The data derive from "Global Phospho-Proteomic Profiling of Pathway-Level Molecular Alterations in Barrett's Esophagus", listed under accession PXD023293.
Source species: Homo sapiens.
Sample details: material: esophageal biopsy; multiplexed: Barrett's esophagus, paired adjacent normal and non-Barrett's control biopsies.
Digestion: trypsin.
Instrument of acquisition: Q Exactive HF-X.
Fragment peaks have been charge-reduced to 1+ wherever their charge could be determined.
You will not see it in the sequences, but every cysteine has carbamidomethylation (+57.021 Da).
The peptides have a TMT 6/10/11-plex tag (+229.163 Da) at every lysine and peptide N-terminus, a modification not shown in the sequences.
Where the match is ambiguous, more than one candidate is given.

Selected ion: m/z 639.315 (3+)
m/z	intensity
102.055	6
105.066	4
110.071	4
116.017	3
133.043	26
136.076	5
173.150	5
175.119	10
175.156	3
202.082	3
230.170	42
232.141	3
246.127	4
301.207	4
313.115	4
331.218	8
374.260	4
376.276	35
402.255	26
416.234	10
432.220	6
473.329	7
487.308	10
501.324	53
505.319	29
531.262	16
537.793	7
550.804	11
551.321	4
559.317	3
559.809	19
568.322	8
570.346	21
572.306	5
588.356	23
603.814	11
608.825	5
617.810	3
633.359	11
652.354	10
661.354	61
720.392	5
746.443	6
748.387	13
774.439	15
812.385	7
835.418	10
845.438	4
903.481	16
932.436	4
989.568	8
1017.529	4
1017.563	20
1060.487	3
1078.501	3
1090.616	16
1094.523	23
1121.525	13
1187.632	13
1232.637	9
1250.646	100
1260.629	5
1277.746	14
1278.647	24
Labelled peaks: 376.276 y1, 505.319 y2, 652.354 y3, 812.385 y4, 331.218 b1, 402.255 b2, 501.324 b3, 661.354 b4, 774.439 b5, 903.481 b6, 1017.529 b7, 487.308 y2-H2O, 588.356 y3-CH4SO, 748.387 y4-CH4SO, 835.418 y5-CH4SO, 1078.501 y7-CH4SO, 374.260 a2, 473.329 a3, 633.359 a4, 746.443 a5, 102.055 E immonium, 133.043 C(cam) immonium, 230.170 whole tag
Top candidate: TAVCIENSCM(ox)EK
Match confidence: firm
Next best: nothing close
Modified residues: oxidation on M10; Elemental formula: C72[13C]8H136N18[15N]2O27S3; Theoretical neutral mass: 1914.9255 Da; Cleavages seen: 11 of 11; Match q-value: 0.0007; Source protein: Periostin (POSTN, Q15063); Position in protein: 464-475; Organism: Homo sapiens; Order taken from the database: none